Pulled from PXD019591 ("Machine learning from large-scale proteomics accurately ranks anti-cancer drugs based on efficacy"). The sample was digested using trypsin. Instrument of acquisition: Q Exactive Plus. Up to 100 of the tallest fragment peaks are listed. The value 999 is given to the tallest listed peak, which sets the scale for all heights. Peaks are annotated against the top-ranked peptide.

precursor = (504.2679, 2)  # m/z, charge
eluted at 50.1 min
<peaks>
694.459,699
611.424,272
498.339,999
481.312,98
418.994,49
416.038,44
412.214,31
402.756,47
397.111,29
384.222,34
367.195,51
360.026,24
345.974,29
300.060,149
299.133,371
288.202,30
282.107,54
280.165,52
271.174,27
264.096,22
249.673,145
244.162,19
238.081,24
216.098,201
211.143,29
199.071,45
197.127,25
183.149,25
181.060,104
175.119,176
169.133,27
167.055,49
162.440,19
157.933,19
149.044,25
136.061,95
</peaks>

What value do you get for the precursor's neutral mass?
Computed: 1006.521 Da. Method: (m/z − 1.00728) × 2.

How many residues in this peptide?
A total of 8 residues.

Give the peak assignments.
m/z 498.339: y4+
m/z 694.459: y6-H3PO4+
m/z 299.133: b3-H3PO4+
m/z 611.424: y5+
m/z 216.098: b2+
m/z 175.119: y1+
m/z 249.673: y4++
m/z 481.312: y4-NH3+
m/z 199.071: b2-NH3+
m/z 412.214: b4-H3PO4+
m/z 288.202: y2+
m/z 397.111: b3+
m/z 211.143: int LP
m/z 271.174: y2-NH3+
m/z 183.149: int LP-CO

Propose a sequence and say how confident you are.
* SQT[Phospho]LPIIR (confident, 99%)

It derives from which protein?
Dedicator of cytokinesis protein 10 (DOCK10, Q96BY6), residues 1438 to 1445.

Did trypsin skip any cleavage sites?
None were missed.

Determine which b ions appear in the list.
b2 and b3.